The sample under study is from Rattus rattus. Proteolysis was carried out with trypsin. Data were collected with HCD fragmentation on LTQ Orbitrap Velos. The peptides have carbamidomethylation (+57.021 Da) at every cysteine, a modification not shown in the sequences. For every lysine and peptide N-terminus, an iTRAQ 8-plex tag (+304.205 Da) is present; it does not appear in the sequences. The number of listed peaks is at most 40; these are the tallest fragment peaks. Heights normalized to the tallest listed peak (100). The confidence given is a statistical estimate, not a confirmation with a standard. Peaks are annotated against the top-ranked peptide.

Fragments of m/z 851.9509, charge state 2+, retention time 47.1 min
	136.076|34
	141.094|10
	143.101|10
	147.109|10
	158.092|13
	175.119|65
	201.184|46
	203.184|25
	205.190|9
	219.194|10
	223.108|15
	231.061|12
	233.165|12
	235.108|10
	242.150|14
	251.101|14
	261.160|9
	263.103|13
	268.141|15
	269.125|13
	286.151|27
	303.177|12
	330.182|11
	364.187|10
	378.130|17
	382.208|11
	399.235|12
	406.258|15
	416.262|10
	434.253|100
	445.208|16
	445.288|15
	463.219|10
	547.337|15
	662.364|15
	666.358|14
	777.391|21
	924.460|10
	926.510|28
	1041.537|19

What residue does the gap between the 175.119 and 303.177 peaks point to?
Gap 128.058: glutamine (Q), residue mass 128.059.

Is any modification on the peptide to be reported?
Yes. To be listed: deamidation on N3.

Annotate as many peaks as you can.
| m/z | ion |
|---|---|
| 175.119 | y_1 |
| 303.177 | y_2 |
| 416.262 | y_3 |
| 666.358 | y_5 |
| 926.510 | y_7 |
| 1041.537 | y_8 |
| 434.253 | b_1 |
| 547.337 | b_2 |
| 662.364 | b_3 |
| 777.391 | b_4 |
| 924.460 | b_5 |
| 158.092 | y_1-17 |
| 286.151 | y_2-17 |
| 399.235 | y_3-17 |
| 406.258 | a_1 |
| 223.108 | int. SY-28 |
| 231.061 | int. N[+0.9840]D |
| 233.165 | int. FI-28 |
| 235.108 | int. DF-28 |
| 242.150 | int. LQ |
| 251.101 | int. SY |
| 261.160 | int. FI |
| 263.103 | int. DF |
| 364.187 | int. ISY |
| 378.130 | int. N[+0.9840]DF |
| 463.219 | int. DFIS |
| 136.076 | immonium Y |

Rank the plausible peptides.
ELN[+0.9840]DFISYLQR
Confidence in the match: confident, 99%

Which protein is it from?
Protein disulfide-isomerase A3 (Pdia3, P11598, Rattus norvegicus), residues 472 to 482.

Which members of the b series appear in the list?
b1, b2, b3, b4 and b5.